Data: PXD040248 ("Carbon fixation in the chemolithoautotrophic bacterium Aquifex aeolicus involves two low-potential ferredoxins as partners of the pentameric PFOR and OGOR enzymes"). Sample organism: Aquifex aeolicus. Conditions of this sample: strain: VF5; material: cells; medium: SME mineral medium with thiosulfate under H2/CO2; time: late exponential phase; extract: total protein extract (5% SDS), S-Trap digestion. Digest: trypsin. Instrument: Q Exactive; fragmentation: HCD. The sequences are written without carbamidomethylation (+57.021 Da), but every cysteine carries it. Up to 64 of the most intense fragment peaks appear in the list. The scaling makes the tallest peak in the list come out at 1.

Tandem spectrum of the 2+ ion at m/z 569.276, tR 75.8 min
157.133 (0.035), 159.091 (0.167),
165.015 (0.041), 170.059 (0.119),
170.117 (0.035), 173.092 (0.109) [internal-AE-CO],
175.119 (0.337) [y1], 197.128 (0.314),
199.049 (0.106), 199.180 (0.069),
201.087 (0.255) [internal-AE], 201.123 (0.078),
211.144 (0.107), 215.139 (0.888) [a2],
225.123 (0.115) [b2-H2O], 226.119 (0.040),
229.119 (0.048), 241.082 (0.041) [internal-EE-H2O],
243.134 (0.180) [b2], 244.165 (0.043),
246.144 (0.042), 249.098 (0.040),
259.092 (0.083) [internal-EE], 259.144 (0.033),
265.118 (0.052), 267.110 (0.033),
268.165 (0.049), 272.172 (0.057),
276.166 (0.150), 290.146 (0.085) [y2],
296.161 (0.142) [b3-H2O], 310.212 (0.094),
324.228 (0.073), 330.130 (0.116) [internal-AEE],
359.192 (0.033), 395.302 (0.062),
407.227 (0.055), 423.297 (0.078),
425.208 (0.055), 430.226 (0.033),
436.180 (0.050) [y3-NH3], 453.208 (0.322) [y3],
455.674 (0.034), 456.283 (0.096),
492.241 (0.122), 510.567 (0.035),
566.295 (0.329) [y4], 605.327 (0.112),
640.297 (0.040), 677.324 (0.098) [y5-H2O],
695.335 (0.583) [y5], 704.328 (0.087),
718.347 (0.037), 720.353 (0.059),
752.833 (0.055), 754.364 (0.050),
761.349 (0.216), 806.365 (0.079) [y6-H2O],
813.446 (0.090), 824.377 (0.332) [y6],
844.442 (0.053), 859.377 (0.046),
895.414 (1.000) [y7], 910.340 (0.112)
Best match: EIAEEIYDR
Match probability: 0.99
Modifications: none
Molecular formula: C49H76N12O19
Calculated mass: 1136.5350 Da
Explained intensity: 60%
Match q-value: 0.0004
Protein match: DNA-binding protein HU (hup, O67461)
Position in protein: 5-13
Taxon: Aquifex aeolicus